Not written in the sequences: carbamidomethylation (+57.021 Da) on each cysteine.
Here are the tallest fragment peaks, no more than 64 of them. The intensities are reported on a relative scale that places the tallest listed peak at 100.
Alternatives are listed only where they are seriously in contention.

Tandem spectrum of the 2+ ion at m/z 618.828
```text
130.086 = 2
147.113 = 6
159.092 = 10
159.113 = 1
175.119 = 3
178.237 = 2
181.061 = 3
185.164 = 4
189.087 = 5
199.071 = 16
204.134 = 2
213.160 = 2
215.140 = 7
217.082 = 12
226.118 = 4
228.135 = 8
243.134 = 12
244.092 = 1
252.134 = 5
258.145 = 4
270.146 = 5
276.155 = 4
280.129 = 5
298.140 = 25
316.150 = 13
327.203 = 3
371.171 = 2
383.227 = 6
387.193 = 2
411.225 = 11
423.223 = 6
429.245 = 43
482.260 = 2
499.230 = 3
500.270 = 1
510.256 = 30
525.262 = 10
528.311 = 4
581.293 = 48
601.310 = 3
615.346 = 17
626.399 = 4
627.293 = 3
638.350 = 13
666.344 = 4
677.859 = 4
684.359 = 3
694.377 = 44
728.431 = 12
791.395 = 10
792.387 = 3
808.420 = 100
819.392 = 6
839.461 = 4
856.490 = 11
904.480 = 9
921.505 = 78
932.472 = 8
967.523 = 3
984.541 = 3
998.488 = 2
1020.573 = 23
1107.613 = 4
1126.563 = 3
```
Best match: ESVLNLASFEK
Probability correct: 99%
Close rivals: -
Formula: C55H89N13O19 | Bonds covered: 10 of 10 | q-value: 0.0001 | Residues whose order the peaks leave open: none
Assignments: 147.113: y1, 276.155: y2, 423.223: y3, 510.256: y4, 581.293: y5, 694.377: y6, 808.420: y7, 921.505: y8, 1020.573: y9, 1107.613: y10, 217.082: b2, 316.150: b3, 130.086: y1-NH3, 258.145: y2-H2O, 791.395: y7-NH3, 904.480: y8-NH3, 199.071: b2-H2O, 298.140: b3-H2O, 411.225: b4-H2O, 525.262: b5-H2O, 638.350: b6-H2O, 189.087: a2, 185.164: int. VL-CO, 213.160: int. VL, 228.135: int. LN, 327.203: int. VLN

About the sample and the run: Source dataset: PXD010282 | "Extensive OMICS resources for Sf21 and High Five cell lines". The study's record names Spodoptera frugiperda and Trichoplusia ni. Digested with trypsin. Charge deconvolution was applied to those fragments whose charge was readable.